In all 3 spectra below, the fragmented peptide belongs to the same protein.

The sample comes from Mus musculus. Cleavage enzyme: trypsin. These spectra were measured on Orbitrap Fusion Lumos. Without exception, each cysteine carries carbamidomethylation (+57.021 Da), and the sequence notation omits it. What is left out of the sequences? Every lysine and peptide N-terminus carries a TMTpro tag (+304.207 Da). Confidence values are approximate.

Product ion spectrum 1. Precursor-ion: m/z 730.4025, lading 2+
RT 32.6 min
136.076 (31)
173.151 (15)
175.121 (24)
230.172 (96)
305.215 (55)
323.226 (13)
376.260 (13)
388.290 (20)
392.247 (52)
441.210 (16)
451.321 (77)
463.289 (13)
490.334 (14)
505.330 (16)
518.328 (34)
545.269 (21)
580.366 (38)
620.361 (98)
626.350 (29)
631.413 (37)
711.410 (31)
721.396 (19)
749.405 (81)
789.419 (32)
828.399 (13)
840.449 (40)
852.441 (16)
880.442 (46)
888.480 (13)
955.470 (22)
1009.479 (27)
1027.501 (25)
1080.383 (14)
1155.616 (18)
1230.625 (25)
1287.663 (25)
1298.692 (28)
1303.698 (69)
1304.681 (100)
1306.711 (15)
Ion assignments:
| m/z | ion |
|---|---|
| 451.321 | y1 |
| 580.366 | y2 |
| 711.410 | y3 |
| 840.449 | y4 |
| 955.470 | y5 |
| 392.247 | b1 |
| 505.330 | b2 |
| 620.361 | b3 |
| 749.405 | b4 |
| 880.442 | b5 |
| 1009.479 | b6 |
| 721.396 | parent-H2O^2 |
| 305.215 | tag ion |
Proposed sequence: SLDEMEK (secure)

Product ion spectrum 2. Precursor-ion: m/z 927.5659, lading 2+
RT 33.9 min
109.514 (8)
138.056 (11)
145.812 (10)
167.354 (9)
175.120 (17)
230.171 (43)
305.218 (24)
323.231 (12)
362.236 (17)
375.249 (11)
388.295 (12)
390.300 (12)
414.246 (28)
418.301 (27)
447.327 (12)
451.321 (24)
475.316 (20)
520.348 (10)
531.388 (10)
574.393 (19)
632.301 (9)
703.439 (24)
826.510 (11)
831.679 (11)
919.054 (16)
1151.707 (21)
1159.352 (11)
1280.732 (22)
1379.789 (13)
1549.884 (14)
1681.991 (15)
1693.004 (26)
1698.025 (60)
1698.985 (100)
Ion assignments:
| m/z | ion |
|---|---|
| 175.120 | y1 |
| 414.246 | y4 |
| 1151.707 | y8 |
| 1280.732 | y9 |
| 1379.789 | y10 |
| 362.236 | b1 |
| 475.316 | b2 |
| 574.393 | b3 |
| 703.439 | b4 |
| 447.327 | a2 |
| 919.054 | parent-NH3^2 |
| 305.218 | tag ion |
Proposed sequence: GIVEFASKPAAR (secure)

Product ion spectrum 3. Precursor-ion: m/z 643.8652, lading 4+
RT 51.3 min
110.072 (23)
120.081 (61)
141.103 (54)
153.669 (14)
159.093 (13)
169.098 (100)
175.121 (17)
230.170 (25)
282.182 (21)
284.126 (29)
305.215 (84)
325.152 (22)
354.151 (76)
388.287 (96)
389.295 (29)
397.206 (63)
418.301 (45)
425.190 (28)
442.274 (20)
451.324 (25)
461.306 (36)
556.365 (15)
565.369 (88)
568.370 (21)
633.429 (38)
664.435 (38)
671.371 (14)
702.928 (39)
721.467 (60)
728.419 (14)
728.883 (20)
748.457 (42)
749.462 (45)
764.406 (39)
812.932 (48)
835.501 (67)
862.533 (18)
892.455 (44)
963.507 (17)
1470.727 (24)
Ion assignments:
| m/z | ion |
|---|---|
| 175.121 | y1 |
| 442.274 | y4^2 |
| 671.371 | y8^2 |
| 728.883 | y9^2 |
| 764.406 | y10^2 |
| 812.932 | y11^2 |
| 418.301 | b1 |
| 565.369 | b2 |
| 664.435 | b3 |
| 721.467 | b4 |
| 835.501 | b5 |
| 282.182 | internal-LPA |
| 284.126 | internal-PAD |
| 397.206 | internal-LPAD |
| 120.081 | imm. F |
| 305.215 | tag ion |
Proposed sequence: LFVGNLPADITEDEFKR (secure)

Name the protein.
Splicing factor, proline- and glutamine-rich (Sfpq, Q8VIJ6).

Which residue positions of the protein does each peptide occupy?
LFVGNLPADITEDEFKR (291-307), GIVEFASKPAAR (406-417), SLDEMEK (488-494).

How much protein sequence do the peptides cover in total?
They cover 5% of the protein, 36 of its 699 residues.